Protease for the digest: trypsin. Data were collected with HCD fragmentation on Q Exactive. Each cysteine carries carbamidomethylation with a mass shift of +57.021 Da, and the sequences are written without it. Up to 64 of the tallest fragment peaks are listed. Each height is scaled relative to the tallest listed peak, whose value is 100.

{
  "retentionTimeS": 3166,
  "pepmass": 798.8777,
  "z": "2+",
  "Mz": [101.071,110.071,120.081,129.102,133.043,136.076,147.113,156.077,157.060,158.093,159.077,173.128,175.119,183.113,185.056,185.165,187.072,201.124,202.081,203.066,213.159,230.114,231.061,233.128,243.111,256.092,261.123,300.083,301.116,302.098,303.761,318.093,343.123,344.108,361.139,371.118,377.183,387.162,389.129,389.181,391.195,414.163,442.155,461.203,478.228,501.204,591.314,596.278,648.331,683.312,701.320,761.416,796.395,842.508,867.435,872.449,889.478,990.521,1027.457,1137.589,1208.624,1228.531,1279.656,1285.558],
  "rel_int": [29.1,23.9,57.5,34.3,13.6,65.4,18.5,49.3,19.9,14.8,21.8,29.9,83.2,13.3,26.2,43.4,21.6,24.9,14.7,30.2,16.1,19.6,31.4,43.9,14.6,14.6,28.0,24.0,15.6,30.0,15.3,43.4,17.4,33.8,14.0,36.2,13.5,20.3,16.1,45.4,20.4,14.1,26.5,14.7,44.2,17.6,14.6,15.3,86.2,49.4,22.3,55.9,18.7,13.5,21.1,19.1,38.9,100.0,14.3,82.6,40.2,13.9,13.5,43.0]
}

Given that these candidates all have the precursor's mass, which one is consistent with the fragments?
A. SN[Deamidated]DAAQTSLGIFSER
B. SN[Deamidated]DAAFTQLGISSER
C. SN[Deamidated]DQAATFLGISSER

B, which is SN[Deamidated]DAAFTQLGISSER.

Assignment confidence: 0.95
Assignments: 101.07 (immonium Q), 120.08 (immonium F), 158.09 (y1-NH3+), 159.08 (DA-CO internal), 173.13 (IS-CO internal), 175.12 (y1+), 183.11 (IS-H2O internal), 185.06 (b2-H2O+), 187.07 (DA internal), 201.12 (IS internal), 203.07 (b2+), 230.11 (TQ internal), 231.06 (N[Deamidated]D internal), 300.08 (b3-H2O+), 302.10 (N[Deamidated]DA internal), 318.09 (b3+), 371.12 (b4-H2O+), 377.18 (FTQ internal), 389.13 (b4+), 391.20 (y3+), 442.16 (b5-H2O+), 461.20 (y4-NH3+), 478.23 (y4+), 591.31 (y5+), 648.33 (y6+), 761.42 (y7+), 872.45 (y8-NH3+), 889.48 (y8+), 990.52 (y9+), 1137.59 (y10+), 1208.62 (y11+), 1279.66 (y12+)